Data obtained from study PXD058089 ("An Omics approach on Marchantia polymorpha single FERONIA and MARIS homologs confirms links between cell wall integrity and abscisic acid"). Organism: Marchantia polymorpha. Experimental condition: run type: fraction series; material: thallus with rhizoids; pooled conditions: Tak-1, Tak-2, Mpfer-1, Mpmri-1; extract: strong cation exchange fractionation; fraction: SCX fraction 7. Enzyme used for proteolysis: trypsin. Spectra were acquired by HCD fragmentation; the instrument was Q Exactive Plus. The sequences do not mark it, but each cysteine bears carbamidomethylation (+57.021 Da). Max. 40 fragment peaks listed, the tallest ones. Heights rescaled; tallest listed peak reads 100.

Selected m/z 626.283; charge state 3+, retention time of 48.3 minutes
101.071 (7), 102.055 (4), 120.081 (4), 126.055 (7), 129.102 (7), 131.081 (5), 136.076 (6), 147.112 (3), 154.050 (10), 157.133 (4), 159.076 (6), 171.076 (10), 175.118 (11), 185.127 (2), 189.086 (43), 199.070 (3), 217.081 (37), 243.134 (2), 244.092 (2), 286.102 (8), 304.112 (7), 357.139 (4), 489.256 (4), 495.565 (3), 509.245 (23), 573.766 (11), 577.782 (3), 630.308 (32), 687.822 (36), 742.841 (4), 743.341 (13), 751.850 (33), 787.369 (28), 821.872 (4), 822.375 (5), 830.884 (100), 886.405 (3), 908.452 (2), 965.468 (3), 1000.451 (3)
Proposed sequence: SESAQDLEGGREEAGWR
Estimated confidence: 0.99
Monoisotopic mass: 1875.8347 Da
Matched intensity: 88%
Cleavages seen: 9 of 16
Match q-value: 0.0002
Source protein: GYF domain-containing protein (AXG93_1962s1710, A0A176WEG7)
Position in protein: 355-371
Precursor neutral mass: 1875.827 Da
Residues whose order the peaks leave open: S1-E2, G9-E13, A14-W16
Marked peaks: Q immonium = 101.071, E immonium = 102.055, internal SA-CO = 131.081, internal SA = 159.076, y1 = 175.118, a2 = 189.086, b2-H2O = 199.070, b2 = 217.081, internal LE = 243.134, internal QD = 244.092, b3-H2O = 286.102, b3 = 304.112, b4-H2O = 357.139, y4 = 489.256, y9(2+) = 509.245, y10(2+) = 573.766, y11(2+) = 630.308, y12(2+) = 687.822, y13-H2O(2+) = 742.841, y13-NH3(2+) = 743.341, y13(2+) = 751.850, y14(2+) = 787.369, y15-H2O(2+) = 821.872, y15-NH3(2+) = 822.375, y15(2+) = 830.884, y7-NH3 = 886.405, y9-NH3 = 1000.451